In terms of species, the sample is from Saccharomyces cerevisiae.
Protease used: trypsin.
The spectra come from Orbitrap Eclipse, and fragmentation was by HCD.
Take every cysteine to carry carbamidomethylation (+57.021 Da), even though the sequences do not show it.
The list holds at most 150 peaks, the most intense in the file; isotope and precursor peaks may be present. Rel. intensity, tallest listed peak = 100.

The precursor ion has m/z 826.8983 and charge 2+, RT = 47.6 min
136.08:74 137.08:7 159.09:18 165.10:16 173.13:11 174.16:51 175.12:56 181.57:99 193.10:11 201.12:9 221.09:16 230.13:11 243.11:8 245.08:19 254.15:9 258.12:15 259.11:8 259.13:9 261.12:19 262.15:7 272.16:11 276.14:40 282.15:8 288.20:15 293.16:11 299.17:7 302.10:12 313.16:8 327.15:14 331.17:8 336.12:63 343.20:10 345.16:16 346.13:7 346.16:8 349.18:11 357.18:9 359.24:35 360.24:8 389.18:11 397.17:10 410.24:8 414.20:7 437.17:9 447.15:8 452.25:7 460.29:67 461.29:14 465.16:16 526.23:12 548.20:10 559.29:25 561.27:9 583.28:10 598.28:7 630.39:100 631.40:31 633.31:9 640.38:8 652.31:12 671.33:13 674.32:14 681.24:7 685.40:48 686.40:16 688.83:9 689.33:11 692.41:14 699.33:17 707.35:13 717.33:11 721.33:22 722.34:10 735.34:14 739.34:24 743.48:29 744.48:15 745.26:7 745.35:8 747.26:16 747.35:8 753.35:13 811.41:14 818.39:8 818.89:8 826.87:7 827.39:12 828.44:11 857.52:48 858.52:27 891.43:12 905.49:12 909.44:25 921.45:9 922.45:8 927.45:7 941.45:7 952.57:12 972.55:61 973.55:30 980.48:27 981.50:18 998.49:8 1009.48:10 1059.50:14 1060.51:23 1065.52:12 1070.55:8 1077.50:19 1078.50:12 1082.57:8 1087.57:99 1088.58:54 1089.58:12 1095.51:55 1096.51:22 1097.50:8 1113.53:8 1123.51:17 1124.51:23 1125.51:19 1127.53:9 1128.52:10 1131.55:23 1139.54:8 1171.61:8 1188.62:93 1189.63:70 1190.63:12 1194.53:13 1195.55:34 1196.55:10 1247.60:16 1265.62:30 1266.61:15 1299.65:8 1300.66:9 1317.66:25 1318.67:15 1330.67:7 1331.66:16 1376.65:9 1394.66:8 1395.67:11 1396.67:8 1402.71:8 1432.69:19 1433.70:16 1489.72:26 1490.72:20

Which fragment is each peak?
136.08 → Y immonium
137.08 → Y immonium M+1
175.12 → y1
193.10 → a2
221.09 → b2
245.08 → DE internal
254.15 → K[+42.0106]T-H2O internal
272.16 → K[+42.0106]T internal
288.20 → y2
302.10 → GDE internal
336.12 → b3
343.20 → K[+42.0106]TA internal
346.13 → DET internal
359.24 → y3
360.24 → y3 M+1
437.17 → a4
447.15 → b4-H2O
460.29 → y4
461.29 → y4 M+1
465.16 → b4
548.20 → b5-H2O
630.39 → y5
631.40 → y5 M+1
681.24 → b6
743.48 → y6
744.48 → y6 M+1
857.52 → y7
858.52 → y7 M+1
972.55 → y8
973.55 → y8 M+1
1070.55 → y9-NH3
1087.57 → y9
1088.58 → y9 M+1
1089.58 → y9 M+2
1171.61 → y10-NH3
1188.62 → y10
1189.63 → y10 M+1
1190.63 → y10 M+2
1299.65 → y11-H2O
1300.66 → y11-H2O M+1
1317.66 → y11
1318.67 → y11 M+1
1432.69 → y12
1433.70 → y12 M+1
1489.72 → y13
1490.72 → y13 M+1

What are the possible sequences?
- YGDETDDNIK[+42.0106]TALR (near certain)

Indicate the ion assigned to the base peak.
Ion y5 is the peak at m/z 630.39: the last 5 residues (KTALR), charge 1+.